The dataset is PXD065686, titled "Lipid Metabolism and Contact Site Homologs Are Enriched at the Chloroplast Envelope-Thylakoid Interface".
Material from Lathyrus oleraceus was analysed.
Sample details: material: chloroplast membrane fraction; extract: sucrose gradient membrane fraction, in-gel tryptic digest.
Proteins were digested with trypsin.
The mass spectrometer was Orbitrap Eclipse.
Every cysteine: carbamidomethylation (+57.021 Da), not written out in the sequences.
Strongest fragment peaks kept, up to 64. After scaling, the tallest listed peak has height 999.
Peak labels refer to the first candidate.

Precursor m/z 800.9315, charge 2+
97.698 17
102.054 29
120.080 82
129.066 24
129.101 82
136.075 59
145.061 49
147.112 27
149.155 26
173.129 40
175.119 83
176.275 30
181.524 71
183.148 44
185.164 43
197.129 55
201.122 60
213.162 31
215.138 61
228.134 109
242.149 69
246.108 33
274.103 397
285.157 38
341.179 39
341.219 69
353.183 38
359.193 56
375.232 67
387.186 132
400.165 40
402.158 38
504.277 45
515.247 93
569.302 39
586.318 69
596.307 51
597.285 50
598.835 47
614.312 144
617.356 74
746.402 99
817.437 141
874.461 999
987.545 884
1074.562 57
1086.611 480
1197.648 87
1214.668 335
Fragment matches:
175.12 y(1)
375.23 y(3)
504.28 y(4)
617.36 y(5)
746.40 y(6)
817.44 y(7)
874.46 y(8)
987.55 y(9)
1086.61 y(10)
1214.67 y(11)
145.06 b(2)
274.10 b(3)
387.19 b(4)
515.25 b(5)
614.31 b(6)
1197.65 y(11)-17
598.84 y(11)-18^2+
596.31 b(6)-18
597.29 b(6)-17
246.11 a(3)
359.19 a(4)
586.32 a(6)
129.07 internal GA
173.13 internal SI-28
201.12 internal SI
228.13 internal QV
242.15 internal IQ
341.22 internal IQV
102.05 imm. E
First choice: SGEIQVLGAEIESIR - 0.99
Modifications: none; Calculated monoisotopic mass: 1599.8468 Da; Bonds covered: 12 of 14; Protein: indole-3-pyruvate monooxygenase (KIW84_031067, A0A9D5AZU3); Measured neutral mass: 1599.848 Da